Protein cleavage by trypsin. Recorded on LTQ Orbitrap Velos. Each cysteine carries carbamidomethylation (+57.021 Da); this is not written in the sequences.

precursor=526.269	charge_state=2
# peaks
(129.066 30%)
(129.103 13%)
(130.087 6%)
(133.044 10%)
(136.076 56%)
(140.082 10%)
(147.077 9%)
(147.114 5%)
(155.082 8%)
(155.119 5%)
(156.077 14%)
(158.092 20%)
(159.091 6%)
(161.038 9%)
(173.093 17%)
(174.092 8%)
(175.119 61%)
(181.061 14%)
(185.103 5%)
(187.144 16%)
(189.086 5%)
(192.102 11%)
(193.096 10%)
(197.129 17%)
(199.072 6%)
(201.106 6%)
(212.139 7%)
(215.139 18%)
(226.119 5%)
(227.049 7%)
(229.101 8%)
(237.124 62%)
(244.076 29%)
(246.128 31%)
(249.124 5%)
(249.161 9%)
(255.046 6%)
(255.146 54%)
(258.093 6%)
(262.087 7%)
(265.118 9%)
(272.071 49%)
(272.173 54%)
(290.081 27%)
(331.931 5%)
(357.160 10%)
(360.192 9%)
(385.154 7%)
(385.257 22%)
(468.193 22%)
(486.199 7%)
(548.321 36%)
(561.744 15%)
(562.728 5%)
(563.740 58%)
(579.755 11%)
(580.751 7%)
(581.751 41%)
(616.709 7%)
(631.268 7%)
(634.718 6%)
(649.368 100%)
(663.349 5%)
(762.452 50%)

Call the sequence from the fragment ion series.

The precursor sits at m/z 526.269 with charge 2+, so the neutral mass is 1050.523 Da.

Reading the y ions from the C-terminus, with water plus a proton (19.018) as the start:
y1 175.119: +156.101 = R
y2 272.173: +97.054 = P
y3 385.257: +113.084 = L/I
y4 548.321: +163.064 = Y
y5 649.368: +101.047 = T
y6 762.452: +113.084 = L/I
Beyond the last y ion, up to the whole peptide (MH+): 289.08 = tentatively C(+57.02) + E, order unknown

That gives [289.08]LTYLPR; these steps do not settle the rest. I and L are not distinguished.

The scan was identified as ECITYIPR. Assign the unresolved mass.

- EC[+57.0215]: calculated 289.073, observed 289.08
The whole peptide comes to 1050.517 Da, against 1050.523 measured.

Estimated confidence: 99%
Peak assignments: 133.044 is C(cam) immonium | 136.076 is Y immonium | 158.092 is y1-NH3 | 175.119 is y1 | 187.144 is IT-CO internal | 197.129 is IT-H2O internal | 215.139 is IT internal | 237.124 is TY-CO internal | 255.146 is y2-NH3 | 262.087 is a2 | 265.118 is TY internal | 272.071 is b2-H2O | 272.173 is y2 | 290.081 is b2 | 385.154 is b3-H2O | 385.257 is y3 | 486.199 is b4-H2O | 548.321 is y4 | 649.368 is y5 | 762.452 is y6